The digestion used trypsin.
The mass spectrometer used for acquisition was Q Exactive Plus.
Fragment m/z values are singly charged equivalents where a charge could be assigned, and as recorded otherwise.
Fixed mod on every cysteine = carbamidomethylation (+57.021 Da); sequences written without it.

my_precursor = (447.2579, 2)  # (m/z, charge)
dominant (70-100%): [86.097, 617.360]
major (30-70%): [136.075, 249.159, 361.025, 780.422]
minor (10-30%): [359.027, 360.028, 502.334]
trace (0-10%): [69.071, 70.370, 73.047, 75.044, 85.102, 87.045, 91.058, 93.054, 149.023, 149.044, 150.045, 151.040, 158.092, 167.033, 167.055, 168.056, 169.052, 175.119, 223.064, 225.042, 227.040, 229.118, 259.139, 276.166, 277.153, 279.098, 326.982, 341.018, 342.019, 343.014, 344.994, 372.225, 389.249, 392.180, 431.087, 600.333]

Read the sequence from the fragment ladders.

The precursor sits at m/z 447.2579 with charge 2+, so the neutral mass is 892.501 Da.

From a start of water plus a proton (19.018), the y ions read from the C-terminal end:
y1 175.119: +156.101 = R
y2 276.166: +101.047 = T
y3 389.249: +113.083 = L/I
y4 502.334: +113.085 = L/I
y5 617.360: +115.026 = D
y6 780.422: +163.062 = Y
Subtract the last y ion from the whole peptide (MH+): 113.09 = L/I

b series, N-terminal end first, starting from the mass of a proton (1.007):
b2 277.153: +276.146 = tentatively L/I + Y, order unknown
b3 392.180: +115.027 = D

The peptide IYDLITR is the match, with a theoretical mass of 892.502 Da. Caveat: nothing in these steps tells L from I.

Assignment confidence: very strong
Annotation: {"175.119": "y1", "276.166": "y2", "389.249": "y3", "502.334": "y4", "617.360": "y5", "780.422": "y6", "277.153": "b2", "392.180": "b3", "158.092": "y1-NH3", "372.225": "y3-NH3", "600.333": "b5-H2O", "249.159": "a2", "229.118": "internal-DL", "279.098": "internal-YD", "86.097": "imm(L/I)", "136.075": "imm(Y)"}